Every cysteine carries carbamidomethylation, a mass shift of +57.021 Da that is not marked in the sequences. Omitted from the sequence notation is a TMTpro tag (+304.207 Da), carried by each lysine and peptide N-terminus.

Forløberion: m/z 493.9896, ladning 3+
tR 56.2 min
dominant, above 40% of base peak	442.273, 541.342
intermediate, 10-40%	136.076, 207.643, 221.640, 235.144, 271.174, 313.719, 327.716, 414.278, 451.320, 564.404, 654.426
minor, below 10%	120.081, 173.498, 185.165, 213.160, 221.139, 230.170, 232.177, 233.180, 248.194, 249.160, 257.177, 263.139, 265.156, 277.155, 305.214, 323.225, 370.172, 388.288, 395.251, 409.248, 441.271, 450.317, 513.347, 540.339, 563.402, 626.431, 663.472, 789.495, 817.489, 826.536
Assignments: 136.076 -> immonium Y, 185.165 -> int(VI-CO), 213.160 -> int(VI), 221.640 -> b1²⁺, 235.144 -> int(YV-CO), 249.160 -> int(IY-CO), 263.139 -> int(YV), 271.174 -> b2²⁺, 277.155 -> int(IY), 305.214 -> whole tag, 327.716 -> b3²⁺, 409.248 -> b4²⁺, 414.278 -> a1, 442.273 -> b1, 451.320 -> y1, 513.347 -> a2, 541.342 -> b2, 564.404 -> y2, 626.431 -> a3, 654.426 -> b3, 663.472 -> y3, 789.495 -> a4, 817.489 -> b4, 826.536 -> y4
Suggested sequence: HVIYVLK (very strong)
PTMs: only the fixed ones
Formula: C59[13C]14H120N12[15N]4O15
Calculated monoisotopic mass: 1478.9470 Da
Error: -0.0 ppm
Cleavages seen: 6 of 6
Precursor neutral mass: 1478.947 Da
Residues whose order the peaks leave open: none

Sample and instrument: Sample from Rattus norvegicus. Recorded for this sample: material: whole brain. The enzyme used for digestion was trypsin. Run on Orbitrap Fusion, fragmented with HCD.